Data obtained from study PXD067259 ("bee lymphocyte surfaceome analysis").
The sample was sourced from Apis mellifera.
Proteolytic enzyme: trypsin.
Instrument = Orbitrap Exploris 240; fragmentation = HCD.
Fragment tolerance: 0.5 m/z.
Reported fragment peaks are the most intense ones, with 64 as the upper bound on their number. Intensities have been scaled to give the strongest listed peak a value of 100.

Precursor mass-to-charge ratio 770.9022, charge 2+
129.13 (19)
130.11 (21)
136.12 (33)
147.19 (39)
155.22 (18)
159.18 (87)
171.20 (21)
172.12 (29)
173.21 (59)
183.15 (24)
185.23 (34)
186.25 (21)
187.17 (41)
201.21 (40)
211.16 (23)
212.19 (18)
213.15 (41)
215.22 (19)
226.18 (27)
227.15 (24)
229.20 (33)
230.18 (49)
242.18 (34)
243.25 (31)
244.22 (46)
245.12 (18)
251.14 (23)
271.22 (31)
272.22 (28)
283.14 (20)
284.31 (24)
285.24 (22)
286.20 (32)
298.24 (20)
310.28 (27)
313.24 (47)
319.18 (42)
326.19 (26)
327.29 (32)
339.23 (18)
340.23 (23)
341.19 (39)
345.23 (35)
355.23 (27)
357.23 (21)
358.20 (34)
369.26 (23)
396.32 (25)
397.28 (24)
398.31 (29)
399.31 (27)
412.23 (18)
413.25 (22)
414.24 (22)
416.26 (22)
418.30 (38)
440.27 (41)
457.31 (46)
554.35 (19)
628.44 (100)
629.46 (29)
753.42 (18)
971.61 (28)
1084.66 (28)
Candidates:
  SVGNVINNDPIVGDK (almost certain, 99%)
Elemental formula: C65H109N19O24
Share of listed intensity explained: 37%
Bond coverage: 9 of 14
Protein match: Alpha-1,4 glucan phosphorylase (409267, A0A7M7GQ45)
Location: 626-640
Species: Apis mellifera
Cleavage: one end was not made by the enzyme
Order not fixed by the main ion series: S1-V2, N7-D9, P10-I11, G13-D14
Fragment matches: 129.13 is y1-H2O; 130.11 is y1-NH3; 147.19 is y1; 159.18 is a2; 187.17 is b2; 226.18 is b3-H2O; 244.22 is b3; 319.18 is y3; 340.23 is b4-H2O; 341.19 is b4-NH3; 358.20 is b4; 418.30 is y4; 440.27 is b5-NH3; 457.31 is b5; 628.44 is y6; 629.46 is y6+i; 971.61 is y9; 1084.66 is y10